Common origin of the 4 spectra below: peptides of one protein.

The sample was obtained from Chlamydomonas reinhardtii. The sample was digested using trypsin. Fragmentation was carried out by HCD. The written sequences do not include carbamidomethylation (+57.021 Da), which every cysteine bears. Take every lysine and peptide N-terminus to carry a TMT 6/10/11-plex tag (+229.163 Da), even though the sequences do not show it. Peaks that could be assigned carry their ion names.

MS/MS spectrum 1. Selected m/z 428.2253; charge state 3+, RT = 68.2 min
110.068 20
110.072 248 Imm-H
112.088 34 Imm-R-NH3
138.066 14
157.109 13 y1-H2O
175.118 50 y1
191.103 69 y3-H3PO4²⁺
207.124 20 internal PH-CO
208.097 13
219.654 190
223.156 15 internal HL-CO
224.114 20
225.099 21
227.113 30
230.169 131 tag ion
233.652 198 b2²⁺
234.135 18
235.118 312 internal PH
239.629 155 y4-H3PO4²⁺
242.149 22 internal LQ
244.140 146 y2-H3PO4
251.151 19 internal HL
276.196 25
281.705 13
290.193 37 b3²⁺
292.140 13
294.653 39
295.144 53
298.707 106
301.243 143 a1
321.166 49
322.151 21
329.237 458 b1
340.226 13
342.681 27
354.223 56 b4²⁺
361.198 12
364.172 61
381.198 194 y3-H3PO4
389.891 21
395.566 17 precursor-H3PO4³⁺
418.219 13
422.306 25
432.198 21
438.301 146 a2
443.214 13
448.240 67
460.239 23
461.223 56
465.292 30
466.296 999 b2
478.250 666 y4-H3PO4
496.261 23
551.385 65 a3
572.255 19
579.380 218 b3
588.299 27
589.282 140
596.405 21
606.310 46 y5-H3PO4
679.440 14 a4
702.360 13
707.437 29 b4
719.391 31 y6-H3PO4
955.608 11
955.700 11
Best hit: VHLQPHS[Phospho]R
Confidence: 99%
Other possibilities: -

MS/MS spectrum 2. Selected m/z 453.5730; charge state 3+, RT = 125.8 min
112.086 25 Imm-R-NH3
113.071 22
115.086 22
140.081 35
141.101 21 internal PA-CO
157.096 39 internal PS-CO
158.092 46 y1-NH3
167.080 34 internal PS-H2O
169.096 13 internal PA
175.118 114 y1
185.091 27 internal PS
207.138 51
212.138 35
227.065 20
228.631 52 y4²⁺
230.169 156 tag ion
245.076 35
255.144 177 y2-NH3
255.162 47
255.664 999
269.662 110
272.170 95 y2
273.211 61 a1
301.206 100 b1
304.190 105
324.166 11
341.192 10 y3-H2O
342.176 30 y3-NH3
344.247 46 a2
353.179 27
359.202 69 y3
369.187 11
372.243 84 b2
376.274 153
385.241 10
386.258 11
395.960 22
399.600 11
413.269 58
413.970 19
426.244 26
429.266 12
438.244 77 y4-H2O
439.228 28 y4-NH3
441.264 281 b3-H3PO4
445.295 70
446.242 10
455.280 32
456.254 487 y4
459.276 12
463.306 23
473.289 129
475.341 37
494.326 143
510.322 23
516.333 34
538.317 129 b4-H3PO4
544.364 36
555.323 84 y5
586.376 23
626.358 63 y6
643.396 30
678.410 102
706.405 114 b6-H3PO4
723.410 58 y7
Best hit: AAS[Phospho]PPAVPSPR
Confidence: 99%
Other possibilities: -

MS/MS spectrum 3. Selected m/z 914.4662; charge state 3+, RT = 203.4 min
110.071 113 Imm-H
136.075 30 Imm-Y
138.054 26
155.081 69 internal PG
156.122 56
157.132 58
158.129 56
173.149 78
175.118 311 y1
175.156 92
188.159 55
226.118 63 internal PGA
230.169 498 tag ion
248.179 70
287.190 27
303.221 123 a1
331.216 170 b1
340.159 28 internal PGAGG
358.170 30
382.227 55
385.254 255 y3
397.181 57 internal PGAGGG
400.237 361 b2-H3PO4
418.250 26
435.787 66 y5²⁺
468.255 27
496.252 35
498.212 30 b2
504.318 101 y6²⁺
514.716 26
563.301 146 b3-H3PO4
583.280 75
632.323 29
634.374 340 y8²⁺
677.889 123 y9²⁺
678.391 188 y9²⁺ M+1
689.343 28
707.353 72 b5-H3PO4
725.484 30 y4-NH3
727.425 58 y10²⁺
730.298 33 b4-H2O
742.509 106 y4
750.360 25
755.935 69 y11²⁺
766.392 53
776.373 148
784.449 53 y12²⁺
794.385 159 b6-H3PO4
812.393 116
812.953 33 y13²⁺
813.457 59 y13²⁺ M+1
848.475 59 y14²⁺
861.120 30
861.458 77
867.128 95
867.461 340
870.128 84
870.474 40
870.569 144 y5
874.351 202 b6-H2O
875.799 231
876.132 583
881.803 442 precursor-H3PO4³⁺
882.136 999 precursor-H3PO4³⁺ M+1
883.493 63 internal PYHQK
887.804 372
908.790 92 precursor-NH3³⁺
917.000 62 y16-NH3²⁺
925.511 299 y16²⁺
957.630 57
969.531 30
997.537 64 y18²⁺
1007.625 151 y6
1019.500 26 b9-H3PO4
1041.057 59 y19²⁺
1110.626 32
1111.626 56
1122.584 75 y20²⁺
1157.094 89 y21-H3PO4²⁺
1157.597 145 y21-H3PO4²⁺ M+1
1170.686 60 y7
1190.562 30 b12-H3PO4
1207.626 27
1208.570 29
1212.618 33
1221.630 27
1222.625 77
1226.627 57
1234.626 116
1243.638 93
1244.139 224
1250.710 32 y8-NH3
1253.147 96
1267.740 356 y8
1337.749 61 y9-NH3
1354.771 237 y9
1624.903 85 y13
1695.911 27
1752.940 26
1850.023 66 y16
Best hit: TS[Phospho]YSGSPGAGGGVSPYHQKPLR
Confidence: 98%
Other possibilities: -

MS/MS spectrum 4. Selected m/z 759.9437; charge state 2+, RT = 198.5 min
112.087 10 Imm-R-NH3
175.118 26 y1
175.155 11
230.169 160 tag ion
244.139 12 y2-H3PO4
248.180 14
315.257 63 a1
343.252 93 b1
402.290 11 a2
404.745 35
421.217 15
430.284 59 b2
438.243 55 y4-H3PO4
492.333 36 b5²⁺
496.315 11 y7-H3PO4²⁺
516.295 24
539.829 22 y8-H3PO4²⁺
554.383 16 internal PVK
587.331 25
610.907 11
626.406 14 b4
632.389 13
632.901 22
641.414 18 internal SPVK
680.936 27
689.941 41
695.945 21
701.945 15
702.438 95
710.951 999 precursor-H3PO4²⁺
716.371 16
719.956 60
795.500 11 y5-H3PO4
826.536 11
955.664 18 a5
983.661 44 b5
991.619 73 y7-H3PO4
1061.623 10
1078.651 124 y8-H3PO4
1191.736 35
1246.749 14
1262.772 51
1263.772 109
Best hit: ISPVKPPS[Phospho]R
Confidence: 99%
Other possibilities: -

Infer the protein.
Uncharacterized protein (CHLRE_07g350350v5, A8IU61).

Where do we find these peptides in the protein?
TSYSGSPGAGGGVSPYHQKPLR (297-318), AASPPAVPSPR (583-593), ISPVKPPSR (780-788), VHLQPHSR (923-930).

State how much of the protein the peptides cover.
Residue count: 50 covered of 1301 total (4%).